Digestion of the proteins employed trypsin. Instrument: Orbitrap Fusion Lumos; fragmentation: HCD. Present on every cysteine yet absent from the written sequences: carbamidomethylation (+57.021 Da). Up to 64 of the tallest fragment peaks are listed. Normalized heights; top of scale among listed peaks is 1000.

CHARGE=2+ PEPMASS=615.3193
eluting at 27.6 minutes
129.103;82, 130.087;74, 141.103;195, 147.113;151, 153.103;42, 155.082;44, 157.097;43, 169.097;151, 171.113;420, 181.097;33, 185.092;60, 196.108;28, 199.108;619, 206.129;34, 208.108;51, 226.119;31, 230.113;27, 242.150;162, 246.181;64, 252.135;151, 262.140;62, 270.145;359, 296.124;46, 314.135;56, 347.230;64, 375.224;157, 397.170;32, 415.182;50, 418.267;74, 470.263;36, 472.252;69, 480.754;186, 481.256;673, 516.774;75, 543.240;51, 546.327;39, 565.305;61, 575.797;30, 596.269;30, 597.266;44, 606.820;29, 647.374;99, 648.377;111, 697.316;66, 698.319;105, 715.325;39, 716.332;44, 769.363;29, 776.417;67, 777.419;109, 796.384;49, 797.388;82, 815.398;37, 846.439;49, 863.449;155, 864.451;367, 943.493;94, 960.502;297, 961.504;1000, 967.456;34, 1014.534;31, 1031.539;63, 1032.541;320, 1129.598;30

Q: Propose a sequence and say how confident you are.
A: TPAPSETQATVK
Chance of being right: 0.99

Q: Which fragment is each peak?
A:
129.103 → y1-H2O
130.087 → y1-NH3
147.113 → y1
171.113 → a2
181.097 → b2-H2O
199.108 → b2
242.150 → a3
246.181 → y2
252.135 → b3-H2O
270.145 → b3
296.124 → int. PSE-H2O
314.135 → int. PSE
347.230 → y3
415.182 → int. PSET
418.267 → y4
480.754 → y9²⁺
543.240 → int. PSETQ
546.327 → y5
647.374 → y6
776.417 → y7
863.449 → y8
960.502 → y9
1031.539 → y10